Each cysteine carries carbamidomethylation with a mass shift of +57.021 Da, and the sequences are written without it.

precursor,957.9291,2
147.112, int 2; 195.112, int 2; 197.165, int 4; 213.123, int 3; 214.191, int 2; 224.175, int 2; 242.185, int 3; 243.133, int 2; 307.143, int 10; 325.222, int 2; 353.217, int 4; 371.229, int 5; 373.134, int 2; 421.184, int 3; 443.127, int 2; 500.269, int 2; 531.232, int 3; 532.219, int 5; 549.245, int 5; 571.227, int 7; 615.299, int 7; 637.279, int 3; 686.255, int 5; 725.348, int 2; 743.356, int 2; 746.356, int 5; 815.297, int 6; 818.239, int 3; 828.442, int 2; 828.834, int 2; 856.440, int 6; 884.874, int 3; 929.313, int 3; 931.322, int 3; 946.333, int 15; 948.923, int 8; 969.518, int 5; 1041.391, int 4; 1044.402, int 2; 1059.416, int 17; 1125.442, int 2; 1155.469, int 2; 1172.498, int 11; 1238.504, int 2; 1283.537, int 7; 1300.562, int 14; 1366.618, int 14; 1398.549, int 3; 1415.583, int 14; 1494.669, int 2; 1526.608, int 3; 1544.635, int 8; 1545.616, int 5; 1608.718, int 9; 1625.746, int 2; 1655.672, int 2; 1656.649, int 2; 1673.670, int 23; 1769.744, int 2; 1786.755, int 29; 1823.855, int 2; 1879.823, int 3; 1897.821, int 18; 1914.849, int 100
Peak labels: 147.11 is y1; 307.14 is y2; 421.18 is y3; 549.25 is y4; 815.30 is y6; 946.33 is y7; 1059.42 is y8; 1172.50 is y9; 1300.56 is y10; 1415.58 is y11; 1544.64 is y12; 1673.67 is y13; 1786.76 is y14; 242.19 is b2; 371.23 is b3; 500.27 is b4; 615.30 is b5; 743.36 is b6; 856.44 is b7; 969.52 is b8; 1366.62 is b11; 1494.67 is b12; 1608.72 is b13; 884.87 is b14 2+; 531.23 is y4-H2O; 532.22 is y4-NH3; 929.31 is y7-NH3; 1155.47 is y9-NH3; 1283.54 is y10-NH3; 1398.55 is y11-NH3; 1526.61 is y12-H2O; 1655.67 is y13-H2O; 1656.65 is y13-NH3; 828.83 is y13-NH3 2+; 1769.74 is y14-NH3; 224.18 is b2-H2O; 353.22 is b3-H2O; 725.35 is b6-H2O; 214.19 is a2; 828.44 is a7; 948.92 is precursor-H2O 2+; 1914.85 is precursor; 243.13 is int LE; 373.13 is int EDQ
Possible sequences:
#1 KLEEDQIIMEDQNCK and a sodium ion in place of a proton (+21.982 Da), position not fixed by the fragments (fairly confident)
Protein: Myosin-9 (Myh9, Q62812) | Taxon: Rattus norvegicus | Neutral mass: 1913.844 Da

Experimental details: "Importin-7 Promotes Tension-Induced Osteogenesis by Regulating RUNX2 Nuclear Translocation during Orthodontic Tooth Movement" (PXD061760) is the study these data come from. organism=Rattus norvegicus. Recorded for this sample: material: bone marrow mesenchymal stem cells (lysate); pull-down: anti-IPO7 antibody; extract: immunoprecipitate. Digestion protease: trypsin. The spectra were recorded on Q Exactive. Peaks come from MaxQuant's processed lists, in which most multiply charged fragments are given as 1+.